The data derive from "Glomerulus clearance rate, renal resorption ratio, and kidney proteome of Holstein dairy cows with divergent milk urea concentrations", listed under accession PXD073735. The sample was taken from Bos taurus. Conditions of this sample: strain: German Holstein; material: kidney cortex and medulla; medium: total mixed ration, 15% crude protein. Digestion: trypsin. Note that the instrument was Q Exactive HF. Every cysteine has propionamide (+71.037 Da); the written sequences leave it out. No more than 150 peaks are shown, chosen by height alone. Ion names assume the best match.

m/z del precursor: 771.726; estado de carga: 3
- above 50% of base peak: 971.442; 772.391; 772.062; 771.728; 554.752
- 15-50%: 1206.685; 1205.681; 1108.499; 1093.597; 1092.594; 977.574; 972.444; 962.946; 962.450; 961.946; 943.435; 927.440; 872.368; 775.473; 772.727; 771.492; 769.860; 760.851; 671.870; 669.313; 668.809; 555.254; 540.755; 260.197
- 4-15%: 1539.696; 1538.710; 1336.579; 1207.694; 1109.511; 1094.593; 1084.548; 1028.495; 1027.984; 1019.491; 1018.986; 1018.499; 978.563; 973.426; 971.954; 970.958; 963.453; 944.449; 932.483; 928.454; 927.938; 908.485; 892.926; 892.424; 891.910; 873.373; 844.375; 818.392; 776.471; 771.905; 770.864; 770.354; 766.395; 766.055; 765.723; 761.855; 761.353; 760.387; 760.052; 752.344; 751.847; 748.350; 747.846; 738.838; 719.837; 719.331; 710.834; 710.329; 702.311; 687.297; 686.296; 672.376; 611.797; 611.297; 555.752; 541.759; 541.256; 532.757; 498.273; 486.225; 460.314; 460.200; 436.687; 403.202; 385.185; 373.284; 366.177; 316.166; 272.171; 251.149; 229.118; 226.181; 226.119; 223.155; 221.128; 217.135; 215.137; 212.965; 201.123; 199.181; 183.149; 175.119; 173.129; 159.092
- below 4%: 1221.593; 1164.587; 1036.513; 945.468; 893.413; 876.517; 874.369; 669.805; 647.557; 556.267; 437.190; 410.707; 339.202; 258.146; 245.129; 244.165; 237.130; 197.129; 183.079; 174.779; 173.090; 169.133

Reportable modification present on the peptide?
No, nothing to report.

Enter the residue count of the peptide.
It has 19 residues.

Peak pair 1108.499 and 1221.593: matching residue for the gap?
The gap is 113.094, which matches leucine or isoleucine (L/I), residue mass 113.084.

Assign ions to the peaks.
* 971.44 = b7
* 772.06 = prec+++ isotope
* 772.39 = prec+++ 2nd isotope
* 771.73 = prec+++
* 554.75 = b8++
* 972.44 = b7 isotope
* 1092.59 = y10
* 775.47 = y7
* 555.25 = b8++ isotope
* 962.45 = b16-H2O++ isotope
* 1205.68 = y11
* 772.73 = prec+++ 3rd isotope
* 668.81 = b10++
* 961.95 = b16-H2O++
* 260.20 = y2
* 1093.60 = y10 isotope
* 872.37 = b6
* 760.85 = b12-H2O++
* 669.31 = b10++ isotope
* 977.57 = y9
* 1206.69 = y11 isotope
* 962.95 = b16-H2O++ 2nd isotope
* 769.86 = b12++
* 927.44 = b15++
* 671.87 = y12++
* 1108.50 = b8
* 927.94 = b15++ isotope
* 761.35 = b12-H2O++ isotope
* 686.30 = b5
* 611.30 = b9++
* 776.47 = y7 isotope
* 970.96 = b16++
* 710.33 = b11-H2O++
* 891.91 = b14++
* 1018.99 = b17-NH3++
* 873.37 = b6 isotope
* 611.80 = b9++ isotope
* 766.06 = prec-H2O+++ isotope
* 1094.59 = y10 2nd isotope
* 710.83 = b11-H2O++ isotope
* 1019.49 = b17-NH3++ isotope
* 555.75 = b8++ 2nd isotope
* 765.72 = prec-H2O+++
* 1018.50 = b17-H2O++
* 672.38 = y12++ isotope
* 719.33 = b11++
* 766.40 = prec-H2O+++ 2nd isotope
* 159.09 = W immonium
* 403.20 = int. PFAS
* 201.12 = int. SL
* 460.31 = y4
* 761.86 = b12-H2O++ 2nd isotope
* 1538.71 = b12
* 217.14 = int. PF-CO
* 1109.51 = b8 isotope
* 316.17 = int. PFA
* 719.84 = b11++ isotope
* 173.13 = int. SL-CO
* 963.45 = b16-H2O++ 3rd isotope
* 436.69 = b6++
* 251.15 = int. HI
* 1207.69 = y11 2nd isotope
* 486.23 = b7++
* 373.28 = y3
* 366.18 = int. HID
* 844.38 = a6
* 687.30 = b5 isotope
* 818.39 = b13++
* 223.16 = int. HI-CO
* 460.20 = b3
* 229.12 = int. ID
* 874.37 = b6 2nd isotope
* 1221.59 = b9
* 876.52 = y8
* 437.19 = b6++ isotope
* 245.13 = int. PF

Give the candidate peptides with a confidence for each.
CERPEWVHIDTTPFASLLK (99%)

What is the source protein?
Glucose-6-phosphatase catalytic subunit 1 (G6PC1, Q29RU6), residues 245 to 263.

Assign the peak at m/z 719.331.
That's b11++ at m/z 719.331, in other words the first 11 residues (CERPEWVHIDT), charge 2+.

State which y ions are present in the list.
y2, y3, y4, y7, y8, y9, y10, y11 and y12.

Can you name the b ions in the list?
b3, b5, b6, b7, b8, b9, b10, b11, b12, b13, b14, b15 and b16.